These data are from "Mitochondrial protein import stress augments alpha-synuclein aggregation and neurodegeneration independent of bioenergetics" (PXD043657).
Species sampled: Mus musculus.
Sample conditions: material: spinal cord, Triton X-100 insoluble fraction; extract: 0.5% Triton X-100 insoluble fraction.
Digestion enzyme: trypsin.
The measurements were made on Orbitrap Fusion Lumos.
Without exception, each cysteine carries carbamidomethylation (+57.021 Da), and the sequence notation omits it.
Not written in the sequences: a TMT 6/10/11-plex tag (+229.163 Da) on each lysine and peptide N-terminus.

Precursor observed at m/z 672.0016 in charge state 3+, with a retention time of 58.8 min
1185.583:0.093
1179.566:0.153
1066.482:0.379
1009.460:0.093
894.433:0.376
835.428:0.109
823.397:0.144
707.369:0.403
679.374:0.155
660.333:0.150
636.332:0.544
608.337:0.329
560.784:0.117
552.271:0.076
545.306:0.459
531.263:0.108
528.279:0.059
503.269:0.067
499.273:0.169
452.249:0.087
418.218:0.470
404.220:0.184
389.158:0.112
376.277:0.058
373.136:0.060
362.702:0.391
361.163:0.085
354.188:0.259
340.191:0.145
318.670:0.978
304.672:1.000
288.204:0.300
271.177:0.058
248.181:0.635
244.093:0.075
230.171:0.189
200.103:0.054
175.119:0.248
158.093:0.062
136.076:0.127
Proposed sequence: Q(-nh3)ASHAQLGDAYDQEIR
Certainty: 70%
Could also be: none of these (confidence 30%)
Observed mass: 2012.983 Da
Interpreted peaks:
imm(Y)	136.076
y1-NH3	158.093
y1	175.119
AQ internal	200.103
intact tag	230.171
DQ internal	244.093
y2-NH3	271.177
y2	288.204
b4 2+	318.670
b5 2+	354.188
DQE internal	373.136
b6 2+	418.218
b3	499.273
b8 2+	503.269
y4-NH3	528.279
y4	545.306
b9-NH3 2+	552.271
b9 2+	560.784
a4	608.337
b4	636.332
y5	660.333
a5	679.374
b5	707.369
y6	823.397
b6	835.428
y7	894.433
y8	1009.460
y9	1066.482
y10	1179.566